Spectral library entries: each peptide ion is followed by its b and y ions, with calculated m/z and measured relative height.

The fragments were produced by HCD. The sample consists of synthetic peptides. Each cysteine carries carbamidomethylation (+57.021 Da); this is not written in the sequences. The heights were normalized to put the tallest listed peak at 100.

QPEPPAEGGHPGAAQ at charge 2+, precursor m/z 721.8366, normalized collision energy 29
    (147.076 7) y1
    (218.114 4) y2
    (226.119 9) b2
    (355.161 13) b3
    (443.225 44) y5
    (496.233 10) y11^2
    (544.760 100) y12^2
    (580.284 2) y6
    (609.281 1) y13^2
    (613.283 1) b13^2
    (637.305 3) y7
    (648.802 1) b14^2
    (657.807 1) y14^2
    (694.327 24) y8
    (806.368 1) b8
    (823.369 16) y9
    (894.406 8) y10
    (991.459 26) y11
    (1000.448 2) b10
    (1088.512 30) y12
    (1217.555 6) y13

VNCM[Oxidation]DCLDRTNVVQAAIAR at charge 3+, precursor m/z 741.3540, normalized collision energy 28
    (175.119 10) y1
    (214.119 36) b2
    (246.156 6) y2
    (359.240 4) y3
    (364.724 10) y7^2
    (374.149 16) b3
    (430.277 22) y4
    (501.314 46) y5
    (521.185 2) b4
    (599.854 28) y11^2
    (629.373 92) y6
    (636.212 4) b5
    (641.255 14) b10^2
    (657.368 30) y12^2
    (698.276 34) b11^2
    (713.910 20) y13^2
    (728.441 84) y7
    (747.810 28) b12^2
    (793.925 40) y14^2
    (797.345 4) b13^2
    (827.510 20) y8
    (851.439 60) y15^2
    (861.374 4) b14^2
    (896.892 4) b15^2
    (924.956 58) y16^2
    (941.553 8) y9
    (1004.972 100) y17^2
    (1061.993 20) y18^2

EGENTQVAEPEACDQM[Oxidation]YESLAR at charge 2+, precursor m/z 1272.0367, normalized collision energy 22
    (175.119 7) y1
    (246.156 7) y2
    (446.272 7) y4
    (659.263 13) b6
    (758.332 27) b7
    (829.369 20) b8
    (958.411 73) b9
    (1184.507 7) b11
    (1255.544 7) b12
    (1288.530 7) y10
    (1359.567 7) y11
    (1585.662 100) y13
    (1714.705 20) y14
    (1785.742 27) y15
    (1884.810 7) y16

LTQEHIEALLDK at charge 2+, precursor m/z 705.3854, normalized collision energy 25
    (147.113 34) y1
    (215.139 17) b2
    (262.140 61) y2
    (343.198 8) b3
    (375.224 38) y3
    (461.735 4) b8^2
    (469.769 10) y8^2
    (472.240 19) b4
    (488.308 13) y4
    (518.277 4) b9^2
    (534.290 6) y9^2
    (559.345 26) y5
    (574.819 1) b10^2
    (598.320 75) y10^2
    (609.299 31) b5
    (632.333 5) b11^2
    (648.843 100) y11^2
    (688.388 43) y6
    (722.383 31) b6
    (801.472 36) y7
    (851.426 19) b7
    (922.463 21) b8
    (938.531 47) y8
    (1035.547 36) b9
    (1067.573 32) y9
    (1148.631 22) b10
    (1195.632 19) y10
    (1263.658 24) b11
    (1296.679 2) y11

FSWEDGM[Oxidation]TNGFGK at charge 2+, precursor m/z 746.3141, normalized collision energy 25
    (147.113 4) y1
    (204.134 30) y2
    (235.108 15) b2
    (351.203 9) y3
    (408.224 16) y4
    (421.187 9) b3
    (522.267 11) y5
    (536.224 1) y10^2
    (550.230 17) b4
    (623.315 15) y6
    (629.264 100) y11^2
    (665.257 13) b5
    (672.780 18) y12^2
    (770.350 8) y7
    (827.372 41) y8
    (869.313 3) b7
    (942.399 81) y9
    (1071.441 59) y10
    (1084.404 2) b9
    (1141.426 1) b10
    (1257.521 21) y11
    (1288.494 3) b11
    (1344.552 7) y12
    (1345.515 5) b12

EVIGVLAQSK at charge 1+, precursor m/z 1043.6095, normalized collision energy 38
    (147.113 17) y1
    (229.118 60) b2
    (234.145 56) y2
    (362.203 20) y3
    (399.224 100) b4
    (433.241 46) y4
    (498.292 35) b5
    (546.325 31) y5

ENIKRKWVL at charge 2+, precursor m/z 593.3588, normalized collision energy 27
    (132.102 3) y1
    (231.170 7) y2
    (244.093 14) b2
    (415.274 5) y6^2
    (471.816 12) y7^2
    (478.277 23) b7^2
    (527.811 100) b8^2
    (528.837 17) y8^2
    (641.373 5) b5
    (701.446 12) y5
    (769.468 14) b6
    (829.541 17) y6
    (942.625 11) y7
    (955.547 6) b7

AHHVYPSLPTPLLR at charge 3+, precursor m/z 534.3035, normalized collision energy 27
    (175.119 2) y1
    (209.103 4) b2
    (249.674 9) y4^2
    (346.162 6) b3
    (348.724 43) y6^2
    (353.177 4) b6^2
    (396.693 10) b7^2
    (401.287 2) y3
    (405.266 2) y7^2
    (445.231 14) b4
    (453.235 12) b8^2
    (497.308 3) y9^2
    (498.340 48) y4
    (599.388 10) y5
    (608.294 25) b5
    (696.440 100) y6
    (792.379 16) b7
    (809.524 3) y7
    (896.556 2) y8
    (905.463 21) b8

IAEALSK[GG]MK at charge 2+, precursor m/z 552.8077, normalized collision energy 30
    (147.113 56) y1
    (185.128 73) b2
    (278.153 14) y2
    (304.165 10) y4^2
    (314.171 22) b3
    (385.208 18) b4
    (496.266 28) y8^2
    (520.291 17) y3
    (607.323 65) y4
    (720.407 59) y5
    (791.444 67) y6
    (920.487 100) y7
    (991.524 67) y8

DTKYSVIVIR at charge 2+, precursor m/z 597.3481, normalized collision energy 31
    (175.119 7) y1
    (217.082 3) b2
    (288.203 3) y2
    (345.177 5) b3
    (387.271 6) y3
    (489.311 24) y8^2
    (500.355 14) y4
    (508.240 12) b4
    (539.835 16) y9^2
    (595.272 2) b5
    (599.424 13) y5
    (686.456 70) y6
    (694.341 1) b6
    (807.425 1) b7
    (849.519 100) y7
    (977.614 9) y8

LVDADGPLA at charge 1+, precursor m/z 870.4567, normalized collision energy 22
    (213.160 6) b2
    (300.192 43) y3
    (328.187 6) b3
    (357.213 59) y4
    (399.224 7) b4
    (472.240 40) y5
    (514.251 46) b5
    (543.277 28) y6
    (571.272 46) b6
    (658.304 41) y7
    (668.325 15) b7
    (757.373 2) y8
    (781.409 100) b8

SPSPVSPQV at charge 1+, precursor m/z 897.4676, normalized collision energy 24
    (185.092 3) b2
    (246.145 2) y2
    (272.124 2) b3
    (343.198 61) y3
    (369.177 3) b4
    (430.230 38) y4
    (468.245 22) b5
    (555.277 100) b6
    (626.351 83) y6
    (652.330 5) b7
    (713.383 29) y7
    (780.389 22) b8
    (810.436 4) y8

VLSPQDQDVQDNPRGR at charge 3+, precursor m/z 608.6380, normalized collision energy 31
    (213.160 31) b2
    (232.140 2) y2
    (300.172 5) y5^2
    (300.192 7) b3
    (421.715 4) y7^2
    (471.249 12) y8^2
    (485.294 2) y4
    (528.763 7) y9^2
    (592.792 25) y10^2
    (599.337 16) y5
    (650.305 37) y11^2
    (714.335 23) y12^2
    (762.861 84) y13^2
    (806.377 100) y14^2
    (862.919 10) y15^2
    (941.491 3) y8

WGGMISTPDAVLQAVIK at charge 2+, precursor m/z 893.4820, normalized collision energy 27
    (147.113 4) y1
    (244.108 2) b2
    (260.197 6) y2
    (301.130 17) b3
    (359.265 4) y3
    (430.302 6) y4
    (432.170 27) b4
    (527.319 2) y10^2
    (545.254 25) b5
    (558.361 5) y5
    (632.286 3) b6
    (671.445 8) y6
    (733.334 8) b7
    (770.513 4) y7
    (800.442 10) y16^2
    (841.551 5) y8
    (956.578 2) y9
    (1053.630 100) y10
    (1154.678 25) y11
    (1241.710 77) y12
    (1354.794 28) y13
    (1356.662 4) b13
    (1485.834 2) y14
    (1542.856 2) y15
    (1599.877 2) y16